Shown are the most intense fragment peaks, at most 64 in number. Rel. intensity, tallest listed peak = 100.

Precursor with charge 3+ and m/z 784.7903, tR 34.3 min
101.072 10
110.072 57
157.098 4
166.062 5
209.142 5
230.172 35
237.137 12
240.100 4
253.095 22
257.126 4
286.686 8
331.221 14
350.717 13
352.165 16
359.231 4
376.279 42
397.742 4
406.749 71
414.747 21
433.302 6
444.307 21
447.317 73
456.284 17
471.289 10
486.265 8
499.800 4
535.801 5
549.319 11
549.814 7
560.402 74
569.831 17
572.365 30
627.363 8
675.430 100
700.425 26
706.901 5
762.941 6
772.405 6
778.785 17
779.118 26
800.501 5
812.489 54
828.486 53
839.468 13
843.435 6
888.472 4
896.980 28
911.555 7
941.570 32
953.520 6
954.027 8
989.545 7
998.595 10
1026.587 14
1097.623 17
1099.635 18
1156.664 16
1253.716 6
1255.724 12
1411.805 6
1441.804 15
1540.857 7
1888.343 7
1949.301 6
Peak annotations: y1 +K(tmt) at 376.279 | y2 +A at 447.317 | y3 +I at 560.402 | y4 +D at 675.430 | y5 +H at 812.489 | y5^2 at 406.749 | y6 +V at 911.555 | y6^2 at 456.284 | y7 +D at 1026.587 | y8 +A at 1097.623 | y8^2 at 549.319 | y10 +GV at 1253.716 | y10^2 at 627.363 | y13^2 +LGT at 762.941 | b1 +(tmt)-T at 331.221 | b2 +I at 444.307 | b3 +Q at 572.365 | b4 +Q at 700.425 | b5 +Q at 828.486 | b6 +L at 941.570 | b7 +G at 998.595 | b8 +T at 1099.635 | b9 +G at 1156.664 | b10 +V at 1255.724 | b12 +AD at 1441.804 | b13 +V at 1540.857 | b14^2 +H at 839.468 | b15^2 +D at 896.980 | b16^2 +I at 953.520 | y5-H2O^2 at 397.742 | b15-NH3^2 at 888.472 | prec-H2O^3 at 778.785 | prec-NH3^3 at 779.118 | int(GV) at 157.098 | int(VH-CO) at 209.142 | int(VH) at 237.137 | int(HD) at 253.095 | int(QQ) at 257.126 | int(DVH) at 352.165 | immonium Q at 101.072 | immonium H at 110.072 | tag ion at 230.172 | b16^2 13C at 954.027
Leading candidate: (tmt)-TIQQQLGTGVADVHDIAK(tmt), confident, 99%
Modifications: a TMT 6/10/11-plex tag on the N-terminus and a TMT 6/10/11-plex tag on K18
Monoisotopic mass: 2351.3215 Da
Precursor mass error: +11.7 ppm

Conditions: The protein sample was treated with trypsin for digestion. Fragmentation: HCD.